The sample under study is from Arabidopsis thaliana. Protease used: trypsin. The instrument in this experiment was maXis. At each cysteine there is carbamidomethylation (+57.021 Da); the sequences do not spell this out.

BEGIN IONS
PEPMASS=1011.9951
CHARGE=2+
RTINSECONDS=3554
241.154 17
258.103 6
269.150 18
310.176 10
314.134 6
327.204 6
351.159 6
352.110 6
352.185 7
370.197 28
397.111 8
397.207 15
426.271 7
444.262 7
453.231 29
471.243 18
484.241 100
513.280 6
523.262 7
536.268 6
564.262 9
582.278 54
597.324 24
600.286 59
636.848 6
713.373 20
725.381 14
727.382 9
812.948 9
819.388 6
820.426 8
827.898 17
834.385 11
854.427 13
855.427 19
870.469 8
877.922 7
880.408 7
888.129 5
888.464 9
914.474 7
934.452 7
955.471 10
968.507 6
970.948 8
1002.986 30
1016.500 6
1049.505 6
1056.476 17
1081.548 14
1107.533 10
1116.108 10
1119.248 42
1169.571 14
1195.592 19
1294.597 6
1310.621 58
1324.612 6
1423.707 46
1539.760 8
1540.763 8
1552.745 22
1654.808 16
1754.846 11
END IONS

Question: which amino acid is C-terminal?
K, that is, lysine.

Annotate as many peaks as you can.
y4	484.24
b5	600.29
y11	1310.62
b5-H2O	582.28
y12	1423.71
precursor-H2O(2+)	1002.99
b4-H2O	453.23
b3	370.20
y5	597.32
y13	1552.75
b6	713.37
y10	1195.59
b2	269.15
b4	471.24
a2	241.15
b9	1056.48
y3	397.21
b10	1169.57
y9	1081.55
y6	725.38
y7	854.43
y15	1754.85
y2	310.18
b13 iso1	1540.76
b13	1539.76
y16(2+)	934.45
y15(2+)	877.92
b3-H2O	352.19

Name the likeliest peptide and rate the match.
(+26)-ELTTEIDNNIEQISSYK (confidence 90%)